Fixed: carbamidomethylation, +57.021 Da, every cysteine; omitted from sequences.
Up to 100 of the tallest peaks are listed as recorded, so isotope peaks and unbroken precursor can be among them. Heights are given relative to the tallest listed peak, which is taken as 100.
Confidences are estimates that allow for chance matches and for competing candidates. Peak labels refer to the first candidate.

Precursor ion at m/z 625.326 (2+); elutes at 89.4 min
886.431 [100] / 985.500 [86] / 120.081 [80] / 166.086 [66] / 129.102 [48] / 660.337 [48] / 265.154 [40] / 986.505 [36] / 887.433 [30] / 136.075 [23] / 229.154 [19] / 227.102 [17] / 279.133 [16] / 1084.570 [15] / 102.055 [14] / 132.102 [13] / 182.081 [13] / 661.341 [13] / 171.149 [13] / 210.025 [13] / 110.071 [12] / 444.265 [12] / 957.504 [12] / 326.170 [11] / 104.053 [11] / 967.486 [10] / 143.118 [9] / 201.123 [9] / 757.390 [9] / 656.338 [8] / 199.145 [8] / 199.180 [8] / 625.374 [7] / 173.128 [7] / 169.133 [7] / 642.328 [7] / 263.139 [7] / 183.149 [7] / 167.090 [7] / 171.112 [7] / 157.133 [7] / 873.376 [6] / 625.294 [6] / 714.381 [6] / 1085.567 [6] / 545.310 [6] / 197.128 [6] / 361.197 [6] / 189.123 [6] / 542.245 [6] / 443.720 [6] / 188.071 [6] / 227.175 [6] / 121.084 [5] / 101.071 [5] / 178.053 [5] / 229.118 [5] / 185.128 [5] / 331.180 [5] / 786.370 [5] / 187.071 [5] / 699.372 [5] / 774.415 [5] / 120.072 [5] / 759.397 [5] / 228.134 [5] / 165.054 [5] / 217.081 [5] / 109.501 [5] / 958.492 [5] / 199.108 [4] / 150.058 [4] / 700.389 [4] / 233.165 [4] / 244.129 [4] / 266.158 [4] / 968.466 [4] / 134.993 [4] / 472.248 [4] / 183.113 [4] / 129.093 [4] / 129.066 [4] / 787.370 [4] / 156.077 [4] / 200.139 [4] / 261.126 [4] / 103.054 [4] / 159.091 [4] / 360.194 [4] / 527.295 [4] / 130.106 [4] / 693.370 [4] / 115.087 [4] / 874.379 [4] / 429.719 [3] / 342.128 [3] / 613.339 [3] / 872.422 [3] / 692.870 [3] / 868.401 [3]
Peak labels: Imm-E = 102.055 | Imm-M = 104.053 | Imm-F = 120.081 | Imm-F isotope = 121.084 | y1+ = 166.086 | y1+ isotope = 167.090 | internal VV-CO = 171.149 | b2-NH3+ = 183.113 | internal PE-CO = 199.108 | internal VV = 199.145 | b2+ = 200.139 | internal EV-CO = 201.123 | internal TD = 217.081 | internal PE = 227.102 | internal EV = 229.118 | y2+ = 265.154 | y2+ isotope = 266.158 | internal PEV = 326.170 | b3+ = 331.180 | internal DPE = 342.128 | b8++ = 443.720 | b4+ = 444.265 | b5-H2O+ = 527.295 | b5+ = 545.310 | b6-H2O+ = 642.328 | b6+ = 660.337 | b6+ isotope = 661.341 | b7+ = 757.390 | b8+ = 886.431 | b8+ isotope = 887.433 | a9+ = 957.504 | b9-H2O+ = 967.486 | b9-NH3+ = 968.466 | b9+ = 985.500 | b9+ isotope = 986.505 | b10+ = 1084.570 | b10+ isotope = 1085.567
Candidate: KAMITDPEVVF (0.99)
PTMs: none; Chemical formula: C57H92N12O17S; Intensity explained: 62%; Bonds covered: 9 of 10; Protein match: Intermembrane lipid transfer protein VPS13C (VPS13C, Q709C8); Location: 2106-2116; Species: Homo sapiens; Residues whose order the peaks leave open: K1-A2

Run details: The origin of the sample is Homo sapiens. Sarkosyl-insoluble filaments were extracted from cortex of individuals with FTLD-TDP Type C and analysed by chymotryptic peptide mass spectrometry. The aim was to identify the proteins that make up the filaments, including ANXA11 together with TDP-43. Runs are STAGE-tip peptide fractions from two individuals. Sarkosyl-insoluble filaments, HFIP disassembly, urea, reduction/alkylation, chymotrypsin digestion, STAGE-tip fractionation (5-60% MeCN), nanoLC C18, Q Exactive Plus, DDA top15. Sample details: material: prefrontal cortex, sarkosyl-insoluble filament extract; clinical group: FTLD-TDP type C; extract: sarkosyl-insoluble, chymotrypsin digest; fraction: 2. Cleaved with chymotrypsin. The mass spectrometer used was Q Exactive Plus, with HCD as the fragmentation method.